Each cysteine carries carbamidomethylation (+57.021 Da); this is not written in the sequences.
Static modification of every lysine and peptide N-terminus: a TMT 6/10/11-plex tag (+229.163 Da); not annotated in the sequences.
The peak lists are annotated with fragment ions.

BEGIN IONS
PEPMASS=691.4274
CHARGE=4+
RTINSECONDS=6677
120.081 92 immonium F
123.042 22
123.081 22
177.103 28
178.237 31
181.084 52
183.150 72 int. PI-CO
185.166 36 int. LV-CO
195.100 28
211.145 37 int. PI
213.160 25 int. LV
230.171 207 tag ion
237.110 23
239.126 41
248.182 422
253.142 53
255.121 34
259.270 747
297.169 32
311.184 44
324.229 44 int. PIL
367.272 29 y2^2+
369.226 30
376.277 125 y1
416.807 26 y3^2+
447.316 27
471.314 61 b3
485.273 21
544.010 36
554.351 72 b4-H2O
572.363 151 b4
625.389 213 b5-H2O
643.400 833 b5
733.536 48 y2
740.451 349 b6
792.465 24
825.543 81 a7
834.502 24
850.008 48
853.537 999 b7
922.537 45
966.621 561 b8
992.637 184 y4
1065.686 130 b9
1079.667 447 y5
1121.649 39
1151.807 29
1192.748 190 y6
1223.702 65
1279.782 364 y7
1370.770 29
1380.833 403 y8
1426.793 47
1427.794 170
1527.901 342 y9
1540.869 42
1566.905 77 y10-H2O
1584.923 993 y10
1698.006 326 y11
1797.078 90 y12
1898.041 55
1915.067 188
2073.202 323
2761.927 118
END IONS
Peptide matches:
- AGITAPILVLGFTSLSCVKK: very strong
Mods: only the fixed ones
Monoisotopic mass: 2761.6748 Da
Precursor mass error: +2.0 ppm
Matched intensity: 72%
Backbone bonds with an ion: 17 of 19
Protein: Alanine racemase 2 (alr2, P94494)
Protein's organism: Bacillus subtilis

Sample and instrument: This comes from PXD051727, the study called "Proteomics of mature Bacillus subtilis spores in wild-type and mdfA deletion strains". Species of origin: Bacillus subtilis PY79. Conditions of this sample: strain: PY79; material: mature spores; extract: high pH reversed-phase peptide fraction; fraction: 8. Cleavage enzyme: trypsin. Which instrument? Orbitrap Fusion.